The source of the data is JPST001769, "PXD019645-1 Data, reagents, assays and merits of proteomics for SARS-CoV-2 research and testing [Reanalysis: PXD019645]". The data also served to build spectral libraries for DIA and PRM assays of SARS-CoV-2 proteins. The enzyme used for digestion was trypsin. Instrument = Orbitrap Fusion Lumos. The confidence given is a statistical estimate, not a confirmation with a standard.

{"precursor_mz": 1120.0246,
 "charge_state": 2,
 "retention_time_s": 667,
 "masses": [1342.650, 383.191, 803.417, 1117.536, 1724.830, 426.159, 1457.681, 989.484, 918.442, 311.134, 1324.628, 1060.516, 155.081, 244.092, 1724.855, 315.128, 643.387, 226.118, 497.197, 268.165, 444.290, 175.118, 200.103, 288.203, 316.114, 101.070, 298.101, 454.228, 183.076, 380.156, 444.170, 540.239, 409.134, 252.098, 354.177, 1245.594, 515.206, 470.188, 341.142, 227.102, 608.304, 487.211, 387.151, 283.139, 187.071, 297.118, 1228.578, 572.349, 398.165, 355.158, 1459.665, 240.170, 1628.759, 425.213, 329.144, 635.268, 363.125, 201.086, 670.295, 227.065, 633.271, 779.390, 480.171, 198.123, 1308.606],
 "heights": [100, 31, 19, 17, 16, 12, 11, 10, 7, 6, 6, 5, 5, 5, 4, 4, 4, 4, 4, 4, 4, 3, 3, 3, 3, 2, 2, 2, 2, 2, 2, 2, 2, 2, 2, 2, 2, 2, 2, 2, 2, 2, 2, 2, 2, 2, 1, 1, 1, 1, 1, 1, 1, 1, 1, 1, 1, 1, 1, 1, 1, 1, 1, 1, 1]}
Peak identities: 101.070 = imm. Q | 155.081 = internal PG | 175.118 = y1 | 183.076 = b2-H2O | 187.071 = internal DA | 198.123 = internal PQ-CO | 200.103 = internal AQ | 201.086 = b2 | 226.118 = internal PQ | 244.092 = internal QD | 268.165 = internal PGL | 283.139 = internal PQG | 288.203 = y2 | 311.134 = b3-H2O | 315.128 = internal AQD | 329.144 = b3 | 341.142 = internal DPQ | 354.177 = internal PQGA | 383.191 = internal PGLD | 398.165 = internal DPQG | 425.213 = internal PQGAA | 426.159 = b4-H2O | 444.170 = b4 | 444.290 = y4 | 454.228 = internal LDPQ | 487.211 = a5 | 497.197 = b5-H2O | 515.206 = b5 | 540.239 = internal PQGAAD | 572.349 = y5 | 608.304 = internal PGLDPQ | 643.387 = y6 | 803.417 = y7 | 918.442 = y8 | 989.484 = y9 | 1060.516 = y10 | 1117.536 = y11 | 1228.578 = y12-NH3 | 1245.594 = y12 | 1324.628 = y13-H2O | 1342.650 = y13 | 1457.681 = y14 | 1724.830 = y17
Best hit: EAQDAPGLDPQGAADC(cam)AQGVLR - 0.99
Formula: C91H147N29O35S
Calculated monoisotopic mass: 2238.0335 Da
Precursor mass error: +0.5 ppm
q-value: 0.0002
Measured neutral mass: 2238.035 Da
Order not shown by the fragments: E1-A2, P6-L8, G19-V20